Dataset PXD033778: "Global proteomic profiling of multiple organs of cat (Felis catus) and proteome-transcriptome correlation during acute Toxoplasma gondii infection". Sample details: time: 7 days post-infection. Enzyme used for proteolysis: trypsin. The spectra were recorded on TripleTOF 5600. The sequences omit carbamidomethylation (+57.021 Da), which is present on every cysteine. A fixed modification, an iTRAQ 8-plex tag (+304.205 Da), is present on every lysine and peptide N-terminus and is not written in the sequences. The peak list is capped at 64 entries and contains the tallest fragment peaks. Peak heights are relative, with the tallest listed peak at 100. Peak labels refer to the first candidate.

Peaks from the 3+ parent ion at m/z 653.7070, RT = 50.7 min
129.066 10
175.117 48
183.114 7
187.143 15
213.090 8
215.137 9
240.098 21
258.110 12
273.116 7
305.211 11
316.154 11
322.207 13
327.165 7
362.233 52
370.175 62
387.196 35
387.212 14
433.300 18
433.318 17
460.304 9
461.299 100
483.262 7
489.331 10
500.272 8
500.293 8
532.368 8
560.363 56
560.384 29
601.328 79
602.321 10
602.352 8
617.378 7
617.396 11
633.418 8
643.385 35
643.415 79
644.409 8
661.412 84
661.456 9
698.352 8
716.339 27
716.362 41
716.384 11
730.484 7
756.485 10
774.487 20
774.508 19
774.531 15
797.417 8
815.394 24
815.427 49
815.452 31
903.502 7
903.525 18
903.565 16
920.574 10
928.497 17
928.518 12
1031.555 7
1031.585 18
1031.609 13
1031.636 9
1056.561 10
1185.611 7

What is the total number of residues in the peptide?
Its length is 15 residues.

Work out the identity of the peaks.
461.30: b2, 661.41: b4, 601.33: y5, 643.42: b4-H2O, 370.18: y3-NH3, 560.36: b3, 362.23: b1, 815.43: y7, 175.12: y1, 716.36: y6, 387.20: y3, 240.10: internal EQ-H2O, 774.51: b5, 433.30: a2, 187.14: internal TI-CO, 1031.61: b7, 928.52: y8, 258.11: internal EQ, 305.21: whole tag, 756.49: b5-H2O, 1056.56: y9, 215.14: internal TI, 698.35: y6-H2O, 532.37: a3, 500.27: y13+++, 633.42: a4, 797.42: y7-H2O, 273.12: y2-NH3, 1185.61: y10, 483.26: y4-NH3

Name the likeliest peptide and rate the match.
GVVTIEQIVDTLPDR - almost certain, 99%